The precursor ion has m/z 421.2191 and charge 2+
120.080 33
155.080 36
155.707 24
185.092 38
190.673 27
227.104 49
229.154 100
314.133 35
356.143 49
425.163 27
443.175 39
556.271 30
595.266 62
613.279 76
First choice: EPEEKPL (prob. 0.65)
Measured neutral mass: 840.424 Da
Assignments: 227.10 is b2; 229.15 is y2; 356.14 is b3; 595.27 is b5-H2O; 613.28 is b5

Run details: The sample analysed here came from Homo sapiens. Conditions of this sample: material: L-PRF conditioned medium; extract: conditioned medium, 3 kDa ultrafiltration. Digestion: trypsin. The peptide ions were fragmented by HCD; the mass spectrometer was LTQ Orbitrap Elite.